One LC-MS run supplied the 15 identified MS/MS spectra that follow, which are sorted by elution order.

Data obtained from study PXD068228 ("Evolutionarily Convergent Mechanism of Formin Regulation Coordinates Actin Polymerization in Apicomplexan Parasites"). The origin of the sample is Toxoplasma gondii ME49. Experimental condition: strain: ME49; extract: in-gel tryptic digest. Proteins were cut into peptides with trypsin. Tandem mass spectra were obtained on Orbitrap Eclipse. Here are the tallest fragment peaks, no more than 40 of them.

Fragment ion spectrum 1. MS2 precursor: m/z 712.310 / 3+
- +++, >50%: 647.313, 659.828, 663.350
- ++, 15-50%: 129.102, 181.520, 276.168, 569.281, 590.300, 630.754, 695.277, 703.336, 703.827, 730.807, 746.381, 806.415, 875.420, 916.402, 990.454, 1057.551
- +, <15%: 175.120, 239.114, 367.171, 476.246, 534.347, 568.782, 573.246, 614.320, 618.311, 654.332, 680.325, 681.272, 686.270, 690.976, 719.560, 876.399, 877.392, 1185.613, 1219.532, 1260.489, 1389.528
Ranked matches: {"KGEKDNDEGGDDEVGNAETR": "90%"}
Modifications: none; Theoretical neutral mass: 2133.9047 Da; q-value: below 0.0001
Interpreted peaks:
647.313 y6
746.381 y7
695.277 b13 2+
630.754 b12 2+
875.420 y8
916.402 b8
990.454 y9
276.168 y2
590.300 y5
686.270 b13-H2O 2+
1260.489 b12
1219.532 y12
1389.528 b13
573.246 b11 2+
654.332 b6-H2O
476.246 y4
175.120 y1

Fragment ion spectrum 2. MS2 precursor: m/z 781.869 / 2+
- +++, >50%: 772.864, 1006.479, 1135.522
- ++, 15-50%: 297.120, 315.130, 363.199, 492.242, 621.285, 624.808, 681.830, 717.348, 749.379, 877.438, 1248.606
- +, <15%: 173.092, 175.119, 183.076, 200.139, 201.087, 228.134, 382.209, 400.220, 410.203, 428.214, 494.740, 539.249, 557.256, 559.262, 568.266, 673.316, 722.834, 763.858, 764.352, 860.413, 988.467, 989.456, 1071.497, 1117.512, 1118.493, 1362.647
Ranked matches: {"EANLEEQKEESTR": "99%"}
Modifications: none; Theoretical neutral mass: 1561.7220 Da; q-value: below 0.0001
Interpreted peaks:
1135.522 y9
772.864 precursor-H2O 2+
1006.479 y8
877.438 y7
315.130 b3
681.830 y11 2+
621.285 y5
749.379 y6
297.120 b3-H2O
1248.606 y10
624.808 y10 2+
492.242 y4
363.199 y3
717.348 y12 2+
1117.512 y9-H2O
1362.647 y11
428.214 b4
410.203 b4-H2O
175.119 y1
183.076 b2-H2O
988.467 y8-H2O
400.220 a4
673.316 y11-NH3 2+
860.413 y7-NH3
559.262 y9-H2O 2+
201.087 b2
568.266 y9 2+
173.092 a2
557.256 b5
228.134 internal NL
200.139 internal NL-CO
539.249 b5-H2O
494.740 y8-H2O 2+
1118.493 y9-NH3
989.456 y8-NH3
1071.497 b9

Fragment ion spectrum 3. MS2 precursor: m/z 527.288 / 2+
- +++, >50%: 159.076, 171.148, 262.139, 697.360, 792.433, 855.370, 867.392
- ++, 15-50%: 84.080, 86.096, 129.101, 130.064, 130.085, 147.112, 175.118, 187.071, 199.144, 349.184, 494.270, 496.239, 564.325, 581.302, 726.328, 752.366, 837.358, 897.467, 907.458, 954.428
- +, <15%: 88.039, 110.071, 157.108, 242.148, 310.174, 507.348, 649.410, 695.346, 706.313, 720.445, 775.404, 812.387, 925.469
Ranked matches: {"RPPVNLDDK": "99%"}
Modifications: none; Theoretical neutral mass: 1052.5615 Da; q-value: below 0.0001
Interpreted peaks:
792.433 b7
262.139 y2
129.101 y1-H2O
147.112 y1
907.458 b8
86.096 imm(L/I)
84.080 imm(K-NH3)
130.085 y1-NH3
564.325 b5
897.467 y8
88.039 imm(D)
775.404 b7-NH3

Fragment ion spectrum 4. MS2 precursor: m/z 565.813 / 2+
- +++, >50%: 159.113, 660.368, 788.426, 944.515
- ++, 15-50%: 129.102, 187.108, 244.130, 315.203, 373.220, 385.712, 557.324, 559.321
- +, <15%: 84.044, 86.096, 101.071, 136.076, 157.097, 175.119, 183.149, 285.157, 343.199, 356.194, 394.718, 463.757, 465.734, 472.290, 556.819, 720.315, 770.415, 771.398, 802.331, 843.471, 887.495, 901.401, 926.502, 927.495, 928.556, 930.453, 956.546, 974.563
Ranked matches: {"SVGVQTSVPTR": "99%"}
Modifications: none; Theoretical neutral mass: 1129.6091 Da; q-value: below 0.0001
Interpreted peaks:
788.426 y7
944.515 y9
660.368 y6
159.113 a2
244.130 b3
373.220 y3
559.321 y5
187.108 b2
315.203 a4
129.102 internal VG-CO
385.712 y7-H2O 2+
771.398 y7-NH3
770.415 y7-H2O
175.119 y1
887.495 y8
472.290 y4
463.757 y9-H2O 2+
343.199 b4
356.194 y3-NH3
157.097 internal VG
101.071 imm(Q)
927.495 y9-NH3
926.502 y9-H2O
285.157 internal GVQ
394.718 y7 2+
84.044 imm(Q-NH3)

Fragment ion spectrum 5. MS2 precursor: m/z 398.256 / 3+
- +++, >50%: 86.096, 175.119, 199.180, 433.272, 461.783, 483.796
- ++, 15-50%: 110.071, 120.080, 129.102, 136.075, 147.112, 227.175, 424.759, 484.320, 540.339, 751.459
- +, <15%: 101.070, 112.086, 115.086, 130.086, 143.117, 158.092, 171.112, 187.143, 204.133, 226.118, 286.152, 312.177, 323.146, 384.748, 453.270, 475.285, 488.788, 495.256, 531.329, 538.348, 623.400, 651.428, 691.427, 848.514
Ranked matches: {"LITPQRPLVR": "99%"}
Modifications: none; Theoretical neutral mass: 1191.7452 Da; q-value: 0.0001
Interpreted peaks:
483.796 y8 2+
86.096 imm(L/I)
433.272 y7 2+
199.180 a2
175.119 y1
484.320 y4
540.339 y9 2+
424.759 y7-NH3 2+
751.459 y6-NH3
227.175 b2
531.329 y9-H2O 2+
623.400 y5-NH3
848.514 y7-NH3
384.748 y6 2+
158.092 y1-NH3
101.070 imm(Q)
226.118 internal PQ
475.285 y8-NH3 2+
112.086 imm(R-NH3)
691.427 b6-H2O

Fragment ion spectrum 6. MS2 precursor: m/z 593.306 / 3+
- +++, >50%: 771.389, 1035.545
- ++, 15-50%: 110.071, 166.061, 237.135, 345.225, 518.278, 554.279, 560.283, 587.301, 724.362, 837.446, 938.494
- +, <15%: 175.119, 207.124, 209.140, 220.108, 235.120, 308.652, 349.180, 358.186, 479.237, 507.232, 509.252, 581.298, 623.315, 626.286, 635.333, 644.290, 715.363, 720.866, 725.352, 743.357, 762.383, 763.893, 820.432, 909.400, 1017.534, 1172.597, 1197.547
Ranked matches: {"VHTGNPHPTLTYDIGR": "99%"}
Modifications: none; Theoretical neutral mass: 1776.8907 Da; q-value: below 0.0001
Interpreted peaks:
1035.545 y9
771.389 y14 2+
237.135 b2
345.225 y3
110.071 imm(H)
560.283 y15 3+
518.278 y9 2+
837.446 y7
938.494 y8
724.362 y6
587.301 precursor-H2O 3+
635.333 y11 2+
235.120 internal PH
509.252 b5
762.383 y14-H2O 2+
743.357 b7
207.124 internal PH-CO
720.866 y13 2+
209.140 a2
725.352 b7-H2O
1017.534 y9-H2O
623.315 y5
1172.597 y10
175.119 y1
715.363 a7

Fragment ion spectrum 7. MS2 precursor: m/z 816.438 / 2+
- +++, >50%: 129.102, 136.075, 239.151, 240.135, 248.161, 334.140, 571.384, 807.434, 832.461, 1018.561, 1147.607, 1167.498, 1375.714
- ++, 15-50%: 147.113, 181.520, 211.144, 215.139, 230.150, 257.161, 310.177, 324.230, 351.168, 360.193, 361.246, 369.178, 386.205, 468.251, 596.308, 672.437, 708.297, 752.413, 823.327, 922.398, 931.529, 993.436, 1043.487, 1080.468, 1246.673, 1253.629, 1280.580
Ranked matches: {"QKEVESVC(+57.02)TPIITK": "99%"}
Modifications: carbamidomethylation on C8; Theoretical neutral mass: 1630.8600 Da; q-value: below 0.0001
Interpreted peaks:
571.384 y5
807.434 precursor-H2O 2+
1147.607 y10
1018.561 y9
239.151 b2-H2O
129.102 y1-H2O
1375.714 y12
248.161 y2
240.135 b2-NH3
832.461 y7
1246.673 y11
361.246 y3
369.178 b3-NH3
386.205 b3
147.113 y1
931.529 y8
211.144 internal PI
1253.629 b11-H2O
672.437 y6
324.230 internal PII
1043.487 b9-H2O
468.251 b4-NH3
596.308 b5-H2O
230.150 y2-H2O
257.161 b2
215.139 internal IT
752.413 y13 2+

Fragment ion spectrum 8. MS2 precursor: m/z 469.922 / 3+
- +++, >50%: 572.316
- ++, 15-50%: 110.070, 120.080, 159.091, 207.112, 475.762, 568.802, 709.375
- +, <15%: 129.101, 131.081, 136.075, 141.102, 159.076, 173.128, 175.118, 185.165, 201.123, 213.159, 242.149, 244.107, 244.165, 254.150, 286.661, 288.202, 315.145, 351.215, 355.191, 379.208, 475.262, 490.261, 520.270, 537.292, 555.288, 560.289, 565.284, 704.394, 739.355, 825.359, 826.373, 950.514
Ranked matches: {"ASLWGALHPATQR": "99%"}
Modifications: none; Theoretical neutral mass: 1406.7419 Da; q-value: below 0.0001
Interpreted peaks:
572.316 y5
568.802 y10 2+
475.762 y9 2+
110.070 imm(H)
709.375 y6
159.091 imm(W)
950.514 y9
355.191 y6 2+
175.118 y1
560.289 y10-NH3 2+
315.145 internal WGA
379.208 internal GALH
173.128 internal SL-CO
242.149 internal GAL
159.076 b2
475.262 y4
131.081 a2
286.661 y5 2+
244.165 a3
254.150 b3-H2O
244.107 internal WG
201.123 internal SL
555.288 y5-NH3

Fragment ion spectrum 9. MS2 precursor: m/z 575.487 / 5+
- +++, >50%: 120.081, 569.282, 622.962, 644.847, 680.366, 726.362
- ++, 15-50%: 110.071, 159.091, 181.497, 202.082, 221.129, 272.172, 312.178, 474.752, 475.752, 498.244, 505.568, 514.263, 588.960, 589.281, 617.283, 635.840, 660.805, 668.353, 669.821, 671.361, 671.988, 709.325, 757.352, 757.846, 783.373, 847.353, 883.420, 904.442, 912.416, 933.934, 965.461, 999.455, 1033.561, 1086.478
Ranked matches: {"MAVEIHRPVPGTAPPSFSSEDVAGEHR": "99%"}
Modifications: none; Theoretical neutral mass: 2872.3926 Da; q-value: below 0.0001
Interpreted peaks:
120.081 imm(F)
680.366 b13 2+
569.282 y5
644.847 b12 2+
498.244 y4
635.840 b12-H2O 2+
709.325 y13 2+
671.361 b13-H2O 2+
999.455 y9
1033.561 b9
505.568 y14 3+
783.373 y7
757.846 y14 2+
1086.478 y10
110.071 imm(H)
617.283 y11 2+
312.178 y2
912.416 y8
660.805 y12 2+
668.353 y6

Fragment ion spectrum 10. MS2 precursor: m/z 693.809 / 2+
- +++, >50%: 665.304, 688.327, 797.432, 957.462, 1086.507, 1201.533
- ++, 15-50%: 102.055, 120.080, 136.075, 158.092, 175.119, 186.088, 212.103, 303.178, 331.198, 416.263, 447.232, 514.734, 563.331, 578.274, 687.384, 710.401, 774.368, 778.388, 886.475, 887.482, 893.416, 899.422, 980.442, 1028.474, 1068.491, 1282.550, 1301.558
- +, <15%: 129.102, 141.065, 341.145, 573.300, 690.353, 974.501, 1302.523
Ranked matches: {"NADEC(+57.02)SFFLQR": "99%"}
Modifications: carbamidomethylation on C5; Theoretical neutral mass: 1385.6034 Da; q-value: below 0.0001
Interpreted peaks:
1201.533 y9
957.462 y7
797.432 y6
1086.507 y8
186.088 b2
158.092 a2
563.331 y4
710.401 y5
175.119 y1
303.178 y2
120.080 imm(F)
1068.491 y8-H2O
416.263 y3
102.055 imm(E)
Probable co-eluting peptide: RVWMDPNEASDISMANSR [z=3] - y4 447.232, b4 573.300, y5 578.274, y6 665.304, b5 688.327, y7 778.388, y8 893.416, b7 899.422, y9 980.442, b11 1301.558

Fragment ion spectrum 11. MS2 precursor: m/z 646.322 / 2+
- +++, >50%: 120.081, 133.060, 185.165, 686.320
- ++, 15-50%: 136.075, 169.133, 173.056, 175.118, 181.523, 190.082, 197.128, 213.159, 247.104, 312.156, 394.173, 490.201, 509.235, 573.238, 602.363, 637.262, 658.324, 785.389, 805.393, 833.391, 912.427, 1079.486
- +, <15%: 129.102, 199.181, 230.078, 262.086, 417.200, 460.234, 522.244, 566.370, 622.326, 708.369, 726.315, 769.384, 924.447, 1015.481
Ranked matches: {"VIPVDGGM(+15.99)LFGGN": "99%"}
Modifications: oxidation on M8; Theoretical neutral mass: 1290.6278 Da; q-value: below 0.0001
Interpreted peaks:
133.060 y1
185.165 a2
120.081 imm(F)
573.238 internal PVDGGM(+15.99)
247.104 y3
394.173 y4
190.082 y2
173.056 y2-NH3
312.156 internal PVD
213.159 b2
169.133 internal PV-CO
1079.486 y11
785.389 b8
197.128 internal PV
637.262 y6-NH3
1015.481 y11-CH4SO
262.086 internal GGM(+15.99)
230.078 y3-NH3

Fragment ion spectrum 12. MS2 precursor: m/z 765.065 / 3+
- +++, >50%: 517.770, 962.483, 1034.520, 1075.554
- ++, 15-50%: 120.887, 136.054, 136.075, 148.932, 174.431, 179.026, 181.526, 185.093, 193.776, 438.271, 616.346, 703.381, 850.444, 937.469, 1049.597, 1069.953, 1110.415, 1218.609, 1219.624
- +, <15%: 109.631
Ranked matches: {"VDDDKLYLLPSPSFSSSPLGR": "90%"}
Modifications: none; Theoretical neutral mass: 2292.1638 Da; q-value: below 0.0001
Interpreted peaks:
1034.520 y10
517.770 y10 2+
1075.554 b9
962.483 b8
703.381 y7
1218.609 y12
616.346 y6
850.444 y8
937.469 y9
185.093 internal PS
136.075 imm(Y)

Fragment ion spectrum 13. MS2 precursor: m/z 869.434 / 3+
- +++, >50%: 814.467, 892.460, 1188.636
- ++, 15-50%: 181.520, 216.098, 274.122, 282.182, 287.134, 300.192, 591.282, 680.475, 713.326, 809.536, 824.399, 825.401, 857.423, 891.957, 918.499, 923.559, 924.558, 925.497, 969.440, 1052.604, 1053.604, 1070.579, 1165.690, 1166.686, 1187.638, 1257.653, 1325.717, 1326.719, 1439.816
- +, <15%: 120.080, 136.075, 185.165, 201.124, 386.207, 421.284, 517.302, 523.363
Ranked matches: {"TNAFYNLPGAGPFGEGAQPSLLQEK": "90%"}
Modifications: none; Theoretical neutral mass: 2605.2813 Da; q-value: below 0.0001
Interpreted peaks:
814.467 y7
892.460 y18 2+ iso1
891.957 y18 2+
287.134 b3
1070.579 y10
824.399 b7
925.497 y8-NH3
216.098 b2
386.207 y3-H2O
517.302 y4
120.080 imm(F)
136.075 imm(Y)

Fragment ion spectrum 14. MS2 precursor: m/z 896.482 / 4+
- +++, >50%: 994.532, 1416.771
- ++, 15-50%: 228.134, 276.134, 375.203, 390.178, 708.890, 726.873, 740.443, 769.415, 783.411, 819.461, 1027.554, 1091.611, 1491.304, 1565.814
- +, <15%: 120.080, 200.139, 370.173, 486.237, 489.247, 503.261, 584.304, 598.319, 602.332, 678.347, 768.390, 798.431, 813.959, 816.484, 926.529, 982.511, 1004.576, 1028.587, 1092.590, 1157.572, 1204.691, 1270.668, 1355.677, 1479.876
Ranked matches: {"INFQVPGSQTLTLKGEENPLPDLSGKPDTVFIK": "90%"}
Modifications: none; Theoretical neutral mass: 3581.8981 Da; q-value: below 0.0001
Interpreted peaks:
1416.771 y13
994.532 y28 3+
228.134 b2
276.134 internal FQ
708.890 y13 2+
819.461 y7
375.203 b3
1491.304 y28 2+
390.178 internal NFQ
1091.611 y10
1027.554 y29 3+
503.261 b4
489.247 internal NFQV
1092.590 y20 2+
120.080 imm(F)
1204.691 y11
370.173 internal PGSQ
602.332 b5
1004.576 y9
200.139 a2
813.959 y15 2+
584.304 internal PGSQTL
486.237 b4-NH3
598.319 internal PDLSGK

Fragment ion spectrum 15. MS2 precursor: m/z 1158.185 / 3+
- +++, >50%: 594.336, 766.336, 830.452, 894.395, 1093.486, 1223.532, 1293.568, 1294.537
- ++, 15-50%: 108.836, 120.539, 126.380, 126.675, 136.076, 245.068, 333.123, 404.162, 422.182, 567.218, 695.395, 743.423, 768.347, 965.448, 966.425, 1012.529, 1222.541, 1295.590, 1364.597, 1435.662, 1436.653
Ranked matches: {"NAM(+15.99)AYYGPAVVNADGEVDIAAAAEQAQAC(+57.02)LSC(+57.02)R": "90%"}
Modifications: oxidation on M3, carbamidomethylation on C29 and carbamidomethylation on C32; Theoretical neutral mass: 3471.5493 Da; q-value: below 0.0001
Interpreted peaks:
1293.568 y11
766.336 y6
894.395 y7
1093.486 y9
1222.541 y10
965.448 y8
1436.653 y13 iso1
422.182 y3
1364.597 y12
333.123 b3
567.218 b5
1435.662 y13
404.162 b4
136.076 imm(Y)